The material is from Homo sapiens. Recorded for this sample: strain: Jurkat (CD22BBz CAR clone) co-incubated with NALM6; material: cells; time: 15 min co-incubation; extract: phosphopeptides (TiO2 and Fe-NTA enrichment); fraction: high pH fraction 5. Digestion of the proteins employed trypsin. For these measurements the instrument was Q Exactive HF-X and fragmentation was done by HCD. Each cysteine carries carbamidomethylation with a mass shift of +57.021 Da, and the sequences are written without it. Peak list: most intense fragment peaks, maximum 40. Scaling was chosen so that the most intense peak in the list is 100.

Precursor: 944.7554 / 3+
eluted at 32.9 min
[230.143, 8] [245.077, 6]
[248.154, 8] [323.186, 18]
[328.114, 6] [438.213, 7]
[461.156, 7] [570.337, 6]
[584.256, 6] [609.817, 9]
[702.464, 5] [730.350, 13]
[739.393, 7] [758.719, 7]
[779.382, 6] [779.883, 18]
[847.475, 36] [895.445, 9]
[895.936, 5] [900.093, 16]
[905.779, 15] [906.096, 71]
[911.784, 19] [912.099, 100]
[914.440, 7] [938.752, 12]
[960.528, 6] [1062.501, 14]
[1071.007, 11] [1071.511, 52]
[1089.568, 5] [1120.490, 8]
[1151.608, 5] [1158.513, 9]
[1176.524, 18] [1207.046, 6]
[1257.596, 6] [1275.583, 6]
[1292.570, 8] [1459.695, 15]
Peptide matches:
- ESEDK[+4.0251]PEIEDVGS[+79.9663]DEEEEK[+4.0251]K[+4.0251]DGDK[+4.0251] [99%]
Molecular formula: C110H159[2H]16N28O56P
Mass error: -0.2 ppm
Intensity explained: 61%
Cleavages seen: 11 of 23
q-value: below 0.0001
Neutral mass: 2831.244 Da
Order taken from the database: E1-D4, P6-D10, G12-D14, G22-K24
Assigned peaks:
y3 +GDK[+4.0251] 323.19
y4 +D 438.21
y5 +K[+4.0251] 570.34
y6 +K[+4.0251] 702.46
y8 +EE 960.53
y9 +E 1089.57
y10^2 +E 609.82
y19^2 1120.49
b4 461.16
b10 1176.52
b11 +V 1275.58
y2-18 248.15
y13-98 1459.70
y13-98^2 730.35
y14-98^2 779.88
y19-98^2 1071.51
b3-18 328.11
b8-18 914.44
b10-18 1158.51
b11-18 1257.60
b23-98^2 1292.57
p-98^3 912.10
p-18^3 938.75
int. ED 245.08
int. PEIED 584.26